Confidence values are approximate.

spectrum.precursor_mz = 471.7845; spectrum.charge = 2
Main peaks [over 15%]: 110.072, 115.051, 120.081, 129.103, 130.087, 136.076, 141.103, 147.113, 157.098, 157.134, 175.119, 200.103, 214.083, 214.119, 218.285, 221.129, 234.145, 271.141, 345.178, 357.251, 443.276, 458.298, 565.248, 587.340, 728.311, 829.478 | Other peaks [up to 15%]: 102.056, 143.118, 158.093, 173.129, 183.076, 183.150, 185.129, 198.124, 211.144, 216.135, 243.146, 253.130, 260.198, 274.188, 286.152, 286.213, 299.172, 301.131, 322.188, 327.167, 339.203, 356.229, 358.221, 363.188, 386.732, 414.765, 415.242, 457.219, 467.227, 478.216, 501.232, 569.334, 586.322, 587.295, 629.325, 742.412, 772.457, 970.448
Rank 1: LK(+114.04)ETPIK - leaning, 65%; else LK(+114.04)ETPLK - doubtful, 35%
Measured neutral mass: 941.554 Da
Ions assigned, assuming the first: 102.06: imm E, 129.10: y1-H2O, 130.09: y1-NH3, 147.11: y1, 260.20: y2, 339.20: b2-NH3, 356.23: b2, 357.25: y3, 415.24: y6 2+, 458.30: y4, 569.33: y5-H2O, 586.32: b4, 587.34: y5, 829.48: y6

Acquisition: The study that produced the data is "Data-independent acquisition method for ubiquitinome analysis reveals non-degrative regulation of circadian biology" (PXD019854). The sample comes from Homo sapiens. Conditions of this sample: strain: U2OS; material: cells; treatment: MG132 (proteasome inhibitor); dose: 10 µM; time: 4 h; medium: DMEM with 10% fetal bovine serum; extract: diGly (K-ε-GG) antibody enrichment; fraction: pool P2. The proteins underwent trypsin digestion. The instrument was Q Exactive, and the fragmentation method was HCD.